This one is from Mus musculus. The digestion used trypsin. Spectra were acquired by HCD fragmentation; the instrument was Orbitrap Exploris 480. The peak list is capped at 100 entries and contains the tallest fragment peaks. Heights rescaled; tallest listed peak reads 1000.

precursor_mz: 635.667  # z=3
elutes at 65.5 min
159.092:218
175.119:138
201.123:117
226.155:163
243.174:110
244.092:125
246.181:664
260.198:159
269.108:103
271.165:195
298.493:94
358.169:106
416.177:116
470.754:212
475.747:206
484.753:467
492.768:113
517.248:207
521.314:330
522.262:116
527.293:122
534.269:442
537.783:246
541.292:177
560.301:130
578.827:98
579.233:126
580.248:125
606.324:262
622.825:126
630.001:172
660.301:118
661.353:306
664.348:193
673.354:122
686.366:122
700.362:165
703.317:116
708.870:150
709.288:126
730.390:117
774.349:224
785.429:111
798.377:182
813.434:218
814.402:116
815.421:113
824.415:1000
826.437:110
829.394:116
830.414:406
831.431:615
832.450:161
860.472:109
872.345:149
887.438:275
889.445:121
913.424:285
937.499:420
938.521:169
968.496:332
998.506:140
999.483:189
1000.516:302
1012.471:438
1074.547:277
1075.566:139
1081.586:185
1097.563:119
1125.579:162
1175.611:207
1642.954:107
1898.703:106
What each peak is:
| m/z | ion |
|---|---|
| 201.123 | internal VT |
| 244.092 | internal QD |
| 246.181 | y2 |
| 416.177 | internal TAQD |
| 475.747 | b9-18^2+ |
| 484.753 | b9^2+ |
| 517.248 | b5-17 |
| 534.269 | b5 |
| 537.783 | y9^2+ |
| 541.292 | b10^2+ |
| 560.301 | y5 |
| 622.825 | b11^2+ |
| 630.001 | prec-17^3+ |
| 661.353 | y6 |
| 664.348 | b12-18^2+ |
| 673.354 | b12^2+ |
| 686.366 | y12^2+ |
| 700.362 | b13-17^2+ |
| 708.870 | b13^2+ |
| 730.390 | b7 |
| 813.434 | b8-18 |
| 814.402 | b8-17 |
| 824.415 | y7 |
| 830.414 | b15^2+ |
| 831.431 | b8 |
| 937.499 | y8 |
| 968.496 | b9 |
| 1074.547 | y9 |
| 1081.586 | b10 |
| 1175.611 | y10 |
Leading candidate: KGSFNPVTHIYTAQDVK [firm, 99%]
Calculated mass: 1903.9792 Da
Protein match: Beta-hexosaminidase subunit alpha (Hexa, P29416)
Protein's organism: Mus musculus
Measured neutral mass: 1903.979 Da